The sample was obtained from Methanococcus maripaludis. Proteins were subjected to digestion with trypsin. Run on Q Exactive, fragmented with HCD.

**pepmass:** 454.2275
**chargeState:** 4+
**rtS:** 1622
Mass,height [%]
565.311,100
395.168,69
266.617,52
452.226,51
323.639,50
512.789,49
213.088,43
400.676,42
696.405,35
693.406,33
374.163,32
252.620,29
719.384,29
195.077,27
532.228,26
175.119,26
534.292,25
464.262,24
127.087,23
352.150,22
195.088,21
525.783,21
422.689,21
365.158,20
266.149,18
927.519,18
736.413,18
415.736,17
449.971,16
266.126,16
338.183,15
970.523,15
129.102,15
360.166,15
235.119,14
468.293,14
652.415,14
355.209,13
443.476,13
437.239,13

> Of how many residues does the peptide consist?
The peptide has 15 residues.

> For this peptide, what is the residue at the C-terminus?
R, arginine.

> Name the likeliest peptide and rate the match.
1. HGAEHNTPPHK[Carbamyl]INYR	90%

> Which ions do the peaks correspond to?
175.12 y1, 195.09 b2, 235.12 int(PH), 266.13 b3, 266.62 b5^2+, 323.64 b6^2+, 338.18 y2, 360.17 b10^3+, 365.16 b7-H2O^2+, 374.16 b7^2+, 395.17 b4, 422.69 b8^2+, 437.24 y6^2+, 449.97 precursor-NH3^4+, 452.23 y3, 525.78 y8-NH3^2+, 532.23 b5, 534.29 y8^2+, 565.31 y4, 719.38 y5-NH3, 736.41 y5, 970.52 y7

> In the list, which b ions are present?
b2, b3, b4, b5, b6, b7, b8 and b10.

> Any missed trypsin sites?
None present.

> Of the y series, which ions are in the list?
y1, y2, y3, y4, y5, y6, y7 and y8.